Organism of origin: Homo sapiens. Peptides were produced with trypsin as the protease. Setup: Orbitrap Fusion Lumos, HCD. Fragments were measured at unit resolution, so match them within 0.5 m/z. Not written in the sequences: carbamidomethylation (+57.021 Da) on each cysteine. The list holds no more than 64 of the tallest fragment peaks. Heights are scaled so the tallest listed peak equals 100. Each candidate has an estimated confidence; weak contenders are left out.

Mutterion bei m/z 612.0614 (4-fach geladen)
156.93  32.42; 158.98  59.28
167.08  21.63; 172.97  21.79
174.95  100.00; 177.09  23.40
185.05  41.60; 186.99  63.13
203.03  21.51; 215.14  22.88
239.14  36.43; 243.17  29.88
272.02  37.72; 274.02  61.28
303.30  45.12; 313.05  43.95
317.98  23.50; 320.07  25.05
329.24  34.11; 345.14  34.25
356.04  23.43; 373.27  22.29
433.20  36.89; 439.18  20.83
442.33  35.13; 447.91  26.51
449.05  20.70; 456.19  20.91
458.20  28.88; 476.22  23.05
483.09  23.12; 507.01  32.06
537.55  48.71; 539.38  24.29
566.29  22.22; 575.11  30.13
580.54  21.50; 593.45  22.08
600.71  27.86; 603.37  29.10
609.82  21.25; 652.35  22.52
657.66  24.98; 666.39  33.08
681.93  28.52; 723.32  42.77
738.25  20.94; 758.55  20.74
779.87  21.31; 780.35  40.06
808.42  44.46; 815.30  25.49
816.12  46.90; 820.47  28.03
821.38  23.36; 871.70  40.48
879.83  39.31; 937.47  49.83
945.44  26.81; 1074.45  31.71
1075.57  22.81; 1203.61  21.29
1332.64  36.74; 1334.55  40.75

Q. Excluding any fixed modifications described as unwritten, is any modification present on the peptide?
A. The answer is no.

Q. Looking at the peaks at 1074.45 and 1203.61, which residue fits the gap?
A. The peaks are 129.16 apart, matching glutamate (E) with residue mass 129.04.

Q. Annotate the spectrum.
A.
| m/z | ion |
|---|---|
| 303.30 | y2 |
| 808.42 | y7 |
| 937.47 | y8 |
| 1074.45 | y9 |
| 1203.61 | y10 |
| 1332.64 | y11 |
| 723.32 | y12(2+) |
| 780.35 | y13(2+) |
| 815.30 | y14(2+) |
| 879.83 | y15(2+) |
| 203.03 | b2 |
| 476.22 | b5 |
| 575.11 | b6 |
| 185.05 | b2-H2O |
| 458.20 | b5-H2O |
| 174.95 | y1 or a2 |
| 657.66 | y17(3+) or y11-H2O(2+) |
| 1075.57 | y9 iso1 |

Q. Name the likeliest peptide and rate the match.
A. TTSADVIQALLEEHEATFGEKR (confidence 99%)

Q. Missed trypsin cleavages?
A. 1 in total, after K21.

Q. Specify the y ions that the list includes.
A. y2, y7, y8, y9, y10, y11, y12, y13, y14 and y15.

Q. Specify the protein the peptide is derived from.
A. Ras association domain-containing protein 9 (RASSF9, O75901), residues 47 to 68.

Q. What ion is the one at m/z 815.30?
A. The ion y14(2+) accounts for m/z 815.30: the last 14 residues (ALLEEHEATFGEKR), charge 2+.